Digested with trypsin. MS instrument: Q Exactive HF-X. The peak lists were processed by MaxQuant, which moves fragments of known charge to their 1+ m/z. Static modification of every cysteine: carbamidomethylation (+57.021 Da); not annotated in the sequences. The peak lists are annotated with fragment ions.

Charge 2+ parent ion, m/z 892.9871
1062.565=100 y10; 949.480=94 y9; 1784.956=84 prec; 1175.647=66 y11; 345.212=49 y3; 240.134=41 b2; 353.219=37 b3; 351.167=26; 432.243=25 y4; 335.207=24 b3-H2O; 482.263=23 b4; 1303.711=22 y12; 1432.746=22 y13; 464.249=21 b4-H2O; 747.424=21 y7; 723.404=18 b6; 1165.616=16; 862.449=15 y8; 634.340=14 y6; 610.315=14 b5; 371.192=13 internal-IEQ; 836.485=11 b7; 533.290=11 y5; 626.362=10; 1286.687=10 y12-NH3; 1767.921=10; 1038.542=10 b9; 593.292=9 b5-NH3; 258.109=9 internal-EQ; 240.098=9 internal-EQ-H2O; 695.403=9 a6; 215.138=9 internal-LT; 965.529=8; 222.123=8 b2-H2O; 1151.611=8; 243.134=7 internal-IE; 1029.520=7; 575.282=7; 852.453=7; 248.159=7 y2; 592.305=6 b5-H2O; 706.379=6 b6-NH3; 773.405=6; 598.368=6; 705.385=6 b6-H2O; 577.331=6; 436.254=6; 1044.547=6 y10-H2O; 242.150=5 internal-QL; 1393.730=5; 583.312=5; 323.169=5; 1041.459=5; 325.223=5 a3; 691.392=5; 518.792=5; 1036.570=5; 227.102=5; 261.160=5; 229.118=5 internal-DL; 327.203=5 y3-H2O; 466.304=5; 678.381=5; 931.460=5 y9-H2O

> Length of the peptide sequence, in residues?
Residues: 16.

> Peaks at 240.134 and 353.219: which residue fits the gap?
For a gap of 113.085, the match is leucine or isoleucine (L/I), with residue mass 113.084.

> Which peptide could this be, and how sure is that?
  [Gln->pyro-Glu]-QKIEQLLSDLTTSPTK: 0.99

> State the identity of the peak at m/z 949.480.
You are looking at y9 at m/z 949.480, which corresponds to the last 9 residues (SDLTTSPTK), charge 1+.

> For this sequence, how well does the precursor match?
From the calculated m/z, 892.9856, an error of +1.6 ppm follows.

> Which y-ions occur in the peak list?
y2, y3, y4, y5, y6, y7, y8, y9, y10, y11, y12 and y13.